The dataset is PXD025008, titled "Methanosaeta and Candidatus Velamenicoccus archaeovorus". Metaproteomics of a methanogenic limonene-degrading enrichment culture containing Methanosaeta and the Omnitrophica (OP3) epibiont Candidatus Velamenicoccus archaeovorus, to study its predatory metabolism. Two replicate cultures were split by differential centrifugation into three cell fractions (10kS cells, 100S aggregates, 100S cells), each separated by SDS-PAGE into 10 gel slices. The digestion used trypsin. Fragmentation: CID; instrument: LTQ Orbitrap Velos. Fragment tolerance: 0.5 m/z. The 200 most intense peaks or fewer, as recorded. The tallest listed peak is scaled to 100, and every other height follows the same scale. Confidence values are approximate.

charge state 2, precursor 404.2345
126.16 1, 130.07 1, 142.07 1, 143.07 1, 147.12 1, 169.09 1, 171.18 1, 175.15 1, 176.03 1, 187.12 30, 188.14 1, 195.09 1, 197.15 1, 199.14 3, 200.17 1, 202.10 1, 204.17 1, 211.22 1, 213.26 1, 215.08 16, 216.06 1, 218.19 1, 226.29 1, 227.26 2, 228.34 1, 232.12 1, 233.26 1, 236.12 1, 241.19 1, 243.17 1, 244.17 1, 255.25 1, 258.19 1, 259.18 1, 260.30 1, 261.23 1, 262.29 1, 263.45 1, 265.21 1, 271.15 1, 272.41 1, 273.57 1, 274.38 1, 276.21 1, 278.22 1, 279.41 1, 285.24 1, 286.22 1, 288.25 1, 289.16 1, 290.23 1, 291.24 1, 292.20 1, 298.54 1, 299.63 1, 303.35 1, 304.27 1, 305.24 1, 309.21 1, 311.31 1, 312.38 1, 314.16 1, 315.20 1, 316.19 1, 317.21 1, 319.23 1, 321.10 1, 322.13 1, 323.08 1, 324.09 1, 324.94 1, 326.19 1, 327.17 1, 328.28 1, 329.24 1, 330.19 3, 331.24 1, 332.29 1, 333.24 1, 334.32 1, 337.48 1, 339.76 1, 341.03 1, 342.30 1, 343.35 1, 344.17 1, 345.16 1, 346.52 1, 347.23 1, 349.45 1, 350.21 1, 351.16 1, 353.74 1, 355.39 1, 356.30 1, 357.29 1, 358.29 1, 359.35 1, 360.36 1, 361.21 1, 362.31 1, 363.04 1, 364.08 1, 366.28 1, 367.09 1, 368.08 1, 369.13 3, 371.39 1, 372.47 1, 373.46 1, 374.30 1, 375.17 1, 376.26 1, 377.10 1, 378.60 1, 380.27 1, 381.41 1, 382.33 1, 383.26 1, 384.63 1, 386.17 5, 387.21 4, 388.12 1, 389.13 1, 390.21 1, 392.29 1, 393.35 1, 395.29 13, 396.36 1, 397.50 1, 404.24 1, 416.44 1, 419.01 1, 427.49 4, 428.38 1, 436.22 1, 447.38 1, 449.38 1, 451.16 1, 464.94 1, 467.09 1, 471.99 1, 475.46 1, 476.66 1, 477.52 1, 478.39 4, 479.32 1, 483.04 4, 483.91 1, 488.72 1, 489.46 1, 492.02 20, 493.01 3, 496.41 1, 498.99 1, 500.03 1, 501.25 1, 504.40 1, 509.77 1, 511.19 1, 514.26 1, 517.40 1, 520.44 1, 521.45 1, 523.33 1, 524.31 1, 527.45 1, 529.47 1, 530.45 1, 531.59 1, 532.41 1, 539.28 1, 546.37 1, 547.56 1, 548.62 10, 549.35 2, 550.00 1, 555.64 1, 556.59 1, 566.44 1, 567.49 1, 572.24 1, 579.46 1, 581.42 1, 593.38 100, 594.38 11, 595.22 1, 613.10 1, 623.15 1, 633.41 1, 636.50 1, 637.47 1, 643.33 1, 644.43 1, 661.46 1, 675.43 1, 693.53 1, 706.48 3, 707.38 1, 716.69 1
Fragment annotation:
478.39 y4
593.38 y5
706.48 y6
215.08 b2
330.19 b3
187.12 a2
395.29 precursor-H2O++
479.32 y4 isotope
594.38 y5 isotope
707.38 y6 isotope
Peptide: TLDFALK
P(correct): 99%
Modifications: none
Molecular formula: C38H62N8O11
Precursor mass error: +0.8 ppm
Measured neutral mass: 806.454 Da
Order not fixed by the main ion series: F4-K7